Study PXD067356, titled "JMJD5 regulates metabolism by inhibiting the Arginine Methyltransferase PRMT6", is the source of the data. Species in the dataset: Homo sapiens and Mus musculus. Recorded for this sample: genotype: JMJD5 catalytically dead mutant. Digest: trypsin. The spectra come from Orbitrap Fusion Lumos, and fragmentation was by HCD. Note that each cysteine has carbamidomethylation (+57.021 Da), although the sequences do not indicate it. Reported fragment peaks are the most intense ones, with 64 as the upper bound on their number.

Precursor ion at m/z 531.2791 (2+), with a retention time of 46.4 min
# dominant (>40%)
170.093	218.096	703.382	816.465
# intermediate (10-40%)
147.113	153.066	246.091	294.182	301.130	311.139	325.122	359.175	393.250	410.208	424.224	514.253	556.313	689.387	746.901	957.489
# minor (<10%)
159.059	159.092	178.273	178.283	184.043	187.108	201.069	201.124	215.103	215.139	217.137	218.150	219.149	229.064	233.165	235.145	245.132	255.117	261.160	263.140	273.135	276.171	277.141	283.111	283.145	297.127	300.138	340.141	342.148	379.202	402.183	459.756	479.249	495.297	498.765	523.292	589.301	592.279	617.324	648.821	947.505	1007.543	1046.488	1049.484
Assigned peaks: y6 at 816.47, y5 at 703.38, a2 at 218.10, y2 at 294.18, y4 at 556.31, b2 at 246.09, internal LFY at 424.22, y3 at 393.25, y1 at 147.11, b3 at 359.18, internal FY at 311.14, internal FYV at 410.21, b2-NH3 at 229.06, internal LFYV at 523.29, internal LF at 261.16, y7 at 947.51, internal FY-CO at 283.15, internal ML-CO at 217.14, y2-H2O at 276.17, internal LF-CO at 233.17, internal YV at 263.14, b3-NH3 at 342.15, internal YV-CO at 235.15, internal ML at 245.13
Call: NMLFYVFK 99%
Formula: C53H76N10O11S
Calculated mass: 1060.5416 Da
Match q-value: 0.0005
Protein match: FYVE, RhoGEF and PH domain-containing protein 6 (FGD6, Q6ZV73)
Location: 1403-1410
Measured neutral mass: 1060.544 Da
Stretches of unproven order: none